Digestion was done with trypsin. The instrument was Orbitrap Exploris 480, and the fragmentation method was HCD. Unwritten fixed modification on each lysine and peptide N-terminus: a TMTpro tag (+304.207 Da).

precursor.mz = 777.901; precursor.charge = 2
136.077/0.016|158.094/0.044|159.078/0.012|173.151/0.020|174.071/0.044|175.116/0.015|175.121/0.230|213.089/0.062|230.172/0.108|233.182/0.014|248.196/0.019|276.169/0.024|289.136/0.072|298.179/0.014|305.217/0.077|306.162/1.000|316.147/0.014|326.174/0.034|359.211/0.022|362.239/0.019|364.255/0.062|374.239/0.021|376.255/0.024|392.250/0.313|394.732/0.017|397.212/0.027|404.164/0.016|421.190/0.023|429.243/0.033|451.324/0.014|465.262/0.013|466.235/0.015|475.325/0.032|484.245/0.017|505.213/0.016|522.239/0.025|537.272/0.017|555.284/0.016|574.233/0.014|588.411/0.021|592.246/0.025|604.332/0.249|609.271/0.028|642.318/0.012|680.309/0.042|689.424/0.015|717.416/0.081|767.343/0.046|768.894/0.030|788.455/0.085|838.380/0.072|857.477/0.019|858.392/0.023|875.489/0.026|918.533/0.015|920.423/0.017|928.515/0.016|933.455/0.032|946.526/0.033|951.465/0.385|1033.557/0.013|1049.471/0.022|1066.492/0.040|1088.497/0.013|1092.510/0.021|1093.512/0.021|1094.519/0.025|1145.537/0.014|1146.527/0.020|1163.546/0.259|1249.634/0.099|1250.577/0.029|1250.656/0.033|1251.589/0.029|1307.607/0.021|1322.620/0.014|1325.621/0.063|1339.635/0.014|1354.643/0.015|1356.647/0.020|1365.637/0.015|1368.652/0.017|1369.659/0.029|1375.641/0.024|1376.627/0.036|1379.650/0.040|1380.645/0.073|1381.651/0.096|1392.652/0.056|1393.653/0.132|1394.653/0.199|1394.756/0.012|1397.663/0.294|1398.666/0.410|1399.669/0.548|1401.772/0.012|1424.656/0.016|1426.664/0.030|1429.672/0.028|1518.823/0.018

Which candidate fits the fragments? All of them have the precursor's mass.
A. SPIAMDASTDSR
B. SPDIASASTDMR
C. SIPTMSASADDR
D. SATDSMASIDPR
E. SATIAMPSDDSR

Choice B (SPDIASASTDMR). Per candidate, the matched b and y ions number 5 for A, 19 for B, 4 for C, 5 for D and 6 for E.

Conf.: 0.99
Peaks accounted for: 158.094 is y1-NH3+; 159.078 is int. AS; 175.121 is y1+; 213.089 is int. PD; 289.136 is y2-NH3+; 305.217 is cleaved tag; 306.162 is y2+; 326.174 is int. PDI; 364.255 is a1+; 392.250 is b1+; 397.212 is int. PDIA; 404.164 is y3-NH3+; 421.190 is y3+; 484.245 is int. PDIAS; 505.213 is y4-NH3+; 522.239 is y4+; 555.284 is int. PDIASA; 592.246 is y5-NH3+; 604.332 is b3+; 609.271 is y5+; 680.309 is y6+; 689.424 is a4+; 717.416 is b4+; 767.343 is y7+; 768.894 is precursor-H2O++; 788.455 is b5+; 838.380 is y8+; 857.477 is b6-H2O+; 875.489 is b6+; 918.533 is a7+; 928.515 is b7-H2O+; 933.455 is y9-H2O+; 946.526 is b7+; 951.465 is y9+; 1033.557 is b8+; 1049.471 is y10-NH3+; 1066.492 is y10+; 1145.537 is y11-H2O+; 1146.527 is y11-NH3+; 1163.546 is y11+; 1249.634 is b10+